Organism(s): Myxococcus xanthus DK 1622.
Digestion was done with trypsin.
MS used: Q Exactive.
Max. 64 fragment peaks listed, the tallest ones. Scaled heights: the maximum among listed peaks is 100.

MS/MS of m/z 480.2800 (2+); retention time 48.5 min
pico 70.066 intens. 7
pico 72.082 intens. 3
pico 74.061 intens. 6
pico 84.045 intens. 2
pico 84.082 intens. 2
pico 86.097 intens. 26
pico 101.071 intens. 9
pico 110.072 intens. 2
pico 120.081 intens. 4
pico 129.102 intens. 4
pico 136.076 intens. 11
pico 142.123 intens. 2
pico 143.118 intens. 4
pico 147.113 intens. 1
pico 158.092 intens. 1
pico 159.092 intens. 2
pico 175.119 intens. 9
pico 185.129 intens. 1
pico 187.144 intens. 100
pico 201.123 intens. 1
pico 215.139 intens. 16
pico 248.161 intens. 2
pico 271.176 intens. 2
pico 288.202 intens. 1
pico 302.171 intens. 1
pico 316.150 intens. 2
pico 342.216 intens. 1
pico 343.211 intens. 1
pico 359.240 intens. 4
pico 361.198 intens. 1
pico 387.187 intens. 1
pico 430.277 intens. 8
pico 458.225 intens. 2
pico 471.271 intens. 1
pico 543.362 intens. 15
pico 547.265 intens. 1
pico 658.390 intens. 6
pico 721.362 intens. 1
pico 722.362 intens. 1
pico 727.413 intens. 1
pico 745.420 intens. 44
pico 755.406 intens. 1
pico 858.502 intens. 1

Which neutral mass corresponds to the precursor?
Subtract 1.00728 from the m/z and multiply the result by 2: 958.545 Da.

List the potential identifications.
TLSDLAAIR
Reliability: 99%

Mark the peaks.
187.144 a2
745.420 y7
86.097 immonium L/I
215.139 b2
543.362 y5
175.119 y1
430.277 y4
658.390 y6
74.061 a1
359.240 y3
316.150 internal LSD
271.176 y2-NH3
342.216 y3-NH3
288.202 y2
858.502 y8
727.413 y7-H2O
387.187 internal SDLA
201.123 internal LS
471.271 p-H2O^2
158.092 y1-NH3
302.171 b3
185.129 internal LA